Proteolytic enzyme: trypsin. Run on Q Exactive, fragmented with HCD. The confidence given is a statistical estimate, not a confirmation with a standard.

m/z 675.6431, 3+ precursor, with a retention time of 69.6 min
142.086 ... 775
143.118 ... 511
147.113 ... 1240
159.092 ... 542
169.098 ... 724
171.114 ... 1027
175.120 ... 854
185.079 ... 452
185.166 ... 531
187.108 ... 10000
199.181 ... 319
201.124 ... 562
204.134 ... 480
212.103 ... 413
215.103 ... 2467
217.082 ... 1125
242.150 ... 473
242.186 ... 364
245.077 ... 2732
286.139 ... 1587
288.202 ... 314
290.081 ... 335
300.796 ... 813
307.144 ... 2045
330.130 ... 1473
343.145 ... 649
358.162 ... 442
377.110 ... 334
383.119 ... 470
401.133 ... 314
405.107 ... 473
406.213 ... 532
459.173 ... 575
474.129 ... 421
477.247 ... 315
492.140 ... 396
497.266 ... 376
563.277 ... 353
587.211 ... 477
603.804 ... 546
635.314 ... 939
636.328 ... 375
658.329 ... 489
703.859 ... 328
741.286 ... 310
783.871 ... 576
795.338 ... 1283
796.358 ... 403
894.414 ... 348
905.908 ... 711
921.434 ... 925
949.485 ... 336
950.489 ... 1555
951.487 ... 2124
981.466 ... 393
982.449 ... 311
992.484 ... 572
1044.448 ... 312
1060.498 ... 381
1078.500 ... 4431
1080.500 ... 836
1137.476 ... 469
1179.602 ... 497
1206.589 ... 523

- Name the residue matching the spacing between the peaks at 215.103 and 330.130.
  Gap of 115.027 observed, consistent with residue mass 115.027 for aspartate (D).

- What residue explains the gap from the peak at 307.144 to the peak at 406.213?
  The peaks are 99.069 apart, matching valine (V) with residue mass 99.068.

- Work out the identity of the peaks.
  - a2, 187.11
- y10, 1078.50
- int. DE, 245.08
- b2, 215.10
- y2, 307.14
- b3, 330.13
- y7, 795.34
- y1, 147.11
- int. DE-CO, 217.08
- int. AV, 171.11
- y6, 635.31
- y16++, 905.91
- y14++, 783.87
- b4, 459.17
- int. SL, 201.12
- y11++, 603.80
- y3, 406.21
- y11, 1206.59
- int. AV-CO, 143.12
- int. DEC[Carbamidomethyl], 405.11
- int. DEC[Carbamidomethyl]S, 492.14
- y9, 981.47
- y10-H2O, 1060.50
- int. LK, 242.19
- y8, 894.41
- int. EC[Carbamidomethyl], 290.08
- int. EC[Carbamidomethyl]S, 377.11
- y13++, 703.86
- y4, 477.25
- b9, 1044.45

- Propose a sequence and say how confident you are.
  DVDEC[Carbamidomethyl]SLKPSVC[Carbamidomethyl]GTAVC[Carbamidomethyl]K
Est. probability: 0.99

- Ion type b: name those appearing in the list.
  b2, b3, b4 and b9.

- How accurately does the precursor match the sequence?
  The m/z calculates to 675.6410, so the error is +3.0 ppm.

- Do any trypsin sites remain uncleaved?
  Zero missed sites.